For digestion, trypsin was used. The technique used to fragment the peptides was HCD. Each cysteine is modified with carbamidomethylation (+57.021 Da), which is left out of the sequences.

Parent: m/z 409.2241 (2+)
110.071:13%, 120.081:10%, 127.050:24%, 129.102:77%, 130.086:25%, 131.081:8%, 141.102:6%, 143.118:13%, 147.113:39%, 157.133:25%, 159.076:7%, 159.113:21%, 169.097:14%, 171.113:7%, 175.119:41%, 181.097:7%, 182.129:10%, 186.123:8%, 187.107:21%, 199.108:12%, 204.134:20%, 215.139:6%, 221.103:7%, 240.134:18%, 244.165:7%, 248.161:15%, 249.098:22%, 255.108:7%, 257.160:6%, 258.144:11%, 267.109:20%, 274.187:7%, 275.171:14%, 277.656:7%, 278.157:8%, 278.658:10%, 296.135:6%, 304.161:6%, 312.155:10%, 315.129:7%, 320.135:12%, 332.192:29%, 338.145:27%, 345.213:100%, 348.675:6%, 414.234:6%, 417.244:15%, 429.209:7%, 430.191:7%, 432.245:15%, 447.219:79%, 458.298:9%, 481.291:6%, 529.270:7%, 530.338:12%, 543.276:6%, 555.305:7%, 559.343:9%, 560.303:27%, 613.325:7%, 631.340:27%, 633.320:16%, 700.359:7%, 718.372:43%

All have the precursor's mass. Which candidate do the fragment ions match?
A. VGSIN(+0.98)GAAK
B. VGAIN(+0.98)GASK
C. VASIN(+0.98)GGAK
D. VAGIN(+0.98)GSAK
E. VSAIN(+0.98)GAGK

Option: E; peptide: VSAIN(+0.98)GAGK.

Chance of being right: 99%
Fragment matches:
- 129.10: y1-H2O
- 130.09: y1-NH3
- 147.11: y1
- 159.11: a2
- 169.10: b2-H2O
- 186.12: y2-H2O
- 187.11: b2
- 204.13: y2
- 240.13: b3-H2O
- 257.16: y3-H2O
- 258.14: b3
- 275.17: y3
- 332.19: y4
- 430.19: y5-NH3
- 447.22: y5
- 543.28: b6
- 560.30: y6
- 631.34: y7
- 700.36: y8-H2O
- 718.37: y8